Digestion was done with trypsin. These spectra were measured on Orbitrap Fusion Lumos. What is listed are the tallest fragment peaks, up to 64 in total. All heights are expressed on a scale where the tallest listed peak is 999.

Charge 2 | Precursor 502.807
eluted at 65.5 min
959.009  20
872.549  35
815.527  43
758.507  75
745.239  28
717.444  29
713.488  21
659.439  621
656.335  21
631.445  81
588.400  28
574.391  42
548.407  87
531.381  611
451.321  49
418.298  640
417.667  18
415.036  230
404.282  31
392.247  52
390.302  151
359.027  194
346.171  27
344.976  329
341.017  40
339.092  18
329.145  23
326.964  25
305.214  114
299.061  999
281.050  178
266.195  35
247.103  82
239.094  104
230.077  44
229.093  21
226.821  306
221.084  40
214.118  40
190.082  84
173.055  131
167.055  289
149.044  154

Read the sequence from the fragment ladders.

Neutral precursor mass: 1003.599 Da, from m/z 502.807 at charge 2+.

The y-ion series, read from the C-terminus, with a start of 19.018 (water plus a proton):
y2 190.082: +171.064 = a gap, perhaps G + N
y3 247.103: +57.021 = G
y4 346.171: +99.068 = V
From the final y ion to the full peptide (MH+): 658.44 = an unresolved gap

b ions: N-terminus first, starting mass one proton (1.007):
b1 418.298: +417.291 = L/I with the terminal +304.21
b2 531.381: +113.083 = L/I
b3 659.439: +128.058 = Q
b4 758.507: +99.068 = V
b5 815.527: +57.020 = G
b6 872.549: +57.022 = G
Remainder from the last b ion to MH+ minus water: 114.05 = N

The peptide assignment is (tmtpro)-LLQVGGN, for which the calculated mass is 1003.599 Da. The mass differences alone cannot distinguish L from I.

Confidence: 0.99
Fragment matches:
418.298 → b(1)
659.439 → b(3)
531.381 → b(2)
390.302 → a(1)
173.055 → y(2)-17
305.214 → cleaved tag
190.082 → y(2)
247.103 → y(3)
631.445 → a(3)
758.507 → b(4)
230.077 → y(3)-17
815.527 → b(5)
214.118 → int VGG
872.549 → b(6)
346.171 → y(4)
329.145 → y(4)-17
229.093 → y(3)-18